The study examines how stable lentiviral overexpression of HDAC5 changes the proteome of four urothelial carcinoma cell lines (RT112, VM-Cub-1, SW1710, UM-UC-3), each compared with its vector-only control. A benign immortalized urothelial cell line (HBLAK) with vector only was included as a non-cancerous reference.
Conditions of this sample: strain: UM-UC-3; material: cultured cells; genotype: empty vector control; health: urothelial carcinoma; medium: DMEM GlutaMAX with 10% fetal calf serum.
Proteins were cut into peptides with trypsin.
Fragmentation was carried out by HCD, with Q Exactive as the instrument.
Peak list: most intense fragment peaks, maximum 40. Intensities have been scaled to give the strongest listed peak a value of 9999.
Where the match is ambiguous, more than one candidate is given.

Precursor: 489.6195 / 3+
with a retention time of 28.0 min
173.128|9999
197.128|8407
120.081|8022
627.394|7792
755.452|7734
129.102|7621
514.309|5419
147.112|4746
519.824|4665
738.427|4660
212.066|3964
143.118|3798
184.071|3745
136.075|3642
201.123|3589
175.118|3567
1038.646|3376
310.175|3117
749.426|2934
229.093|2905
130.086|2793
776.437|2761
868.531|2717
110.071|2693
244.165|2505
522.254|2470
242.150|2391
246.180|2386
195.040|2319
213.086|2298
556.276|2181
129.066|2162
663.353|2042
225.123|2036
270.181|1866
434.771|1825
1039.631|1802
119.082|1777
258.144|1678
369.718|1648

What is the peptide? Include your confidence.
NNTVGLIQLNRPK (0.99)

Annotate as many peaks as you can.
m/z 129.102: y(1)-H2O
m/z 130.086: y(1)-NH3
m/z 147.112: y(1)
m/z 212.066: b(2)-NH3
m/z 229.093: b(2)
m/z 244.165: y(2)
m/z 258.144: internal-TVG
m/z 270.181: internal-VGL
m/z 369.718: y(6)-NH3^2
m/z 434.771: y(7)^2
m/z 514.309: y(4)
m/z 519.824: y(9)^2
m/z 627.394: y(5)
m/z 738.427: y(6)-NH3
m/z 755.452: y(6)
m/z 868.531: y(7)
m/z 1038.646: y(9)

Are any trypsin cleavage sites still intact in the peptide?
No missed cleavages.